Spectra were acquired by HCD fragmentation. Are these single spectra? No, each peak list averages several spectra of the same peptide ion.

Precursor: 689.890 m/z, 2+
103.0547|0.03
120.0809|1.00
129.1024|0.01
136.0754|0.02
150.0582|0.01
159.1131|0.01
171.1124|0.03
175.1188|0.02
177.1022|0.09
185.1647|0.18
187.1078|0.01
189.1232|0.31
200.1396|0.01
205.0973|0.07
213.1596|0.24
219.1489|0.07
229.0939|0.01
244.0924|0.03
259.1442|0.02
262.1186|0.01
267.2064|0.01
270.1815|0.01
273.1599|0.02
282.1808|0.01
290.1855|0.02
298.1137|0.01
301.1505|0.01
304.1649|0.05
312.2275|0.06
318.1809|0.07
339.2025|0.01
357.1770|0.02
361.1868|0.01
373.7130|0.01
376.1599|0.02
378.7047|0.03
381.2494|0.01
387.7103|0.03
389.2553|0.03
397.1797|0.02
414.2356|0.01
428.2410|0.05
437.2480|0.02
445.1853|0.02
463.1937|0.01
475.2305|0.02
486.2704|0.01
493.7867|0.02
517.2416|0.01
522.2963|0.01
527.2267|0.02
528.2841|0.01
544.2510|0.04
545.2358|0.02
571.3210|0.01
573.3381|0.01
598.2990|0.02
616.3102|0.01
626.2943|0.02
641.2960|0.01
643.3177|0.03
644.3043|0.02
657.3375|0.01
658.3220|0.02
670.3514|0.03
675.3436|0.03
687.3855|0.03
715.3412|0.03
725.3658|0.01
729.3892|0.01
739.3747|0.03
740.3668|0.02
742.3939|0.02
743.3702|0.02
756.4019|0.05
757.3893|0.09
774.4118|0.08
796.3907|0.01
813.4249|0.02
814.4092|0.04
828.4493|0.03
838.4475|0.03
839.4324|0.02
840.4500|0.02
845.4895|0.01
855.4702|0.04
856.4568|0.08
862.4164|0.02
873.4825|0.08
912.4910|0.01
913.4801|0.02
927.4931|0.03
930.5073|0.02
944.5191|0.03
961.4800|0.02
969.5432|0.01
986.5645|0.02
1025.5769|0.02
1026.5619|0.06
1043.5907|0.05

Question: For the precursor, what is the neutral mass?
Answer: 1377.765 Da [(m/z − 1.00728) × 2].

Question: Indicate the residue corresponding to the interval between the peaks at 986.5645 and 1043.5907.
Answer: A gap of 57.0262 fits glycine (G), residue mass 57.0215.

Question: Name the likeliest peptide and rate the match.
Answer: IVVFNNSVLGFVA, high

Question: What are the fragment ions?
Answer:
120.0809: imm(F)
159.1131: internal SV-CO
171.1124: y2-H2O
177.1022: internal GF-CO
185.1647: a2
187.1078: internal SV
189.1232: y2
205.0973: internal GF
213.1596: b2
229.0939: internal NN
262.1186: internal FN
270.1815: internal VLG
301.1505: internal NSV
304.1649: internal GFV
312.2275: b3
318.1809: y3-H2O
361.1868: internal VFN
376.1599: internal FNN
414.2356: internal NSVL
463.1937: internal FNNS
475.2305: internal VFNN
573.3381: b5
670.3514: b6-NH3
687.3855: b6
756.4019: b7-H2O
757.3893: b7-NH3
774.4118: b7
845.4895: a8
855.4702: b8-H2O
856.4568: b8-NH3
873.4825: b8
969.5432: b9-NH3
986.5645: b9
1025.5769: b10-H2O
1026.5619: b10-NH3
1043.5907: b10

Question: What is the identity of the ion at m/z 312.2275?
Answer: The ion b3 accounts for m/z 312.2275: the first 3 residues (IVV), charge 1+.

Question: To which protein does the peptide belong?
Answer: Pyruvate dehydrogenase [ubiquinone] (poxB, P07003), residues 455 to 467.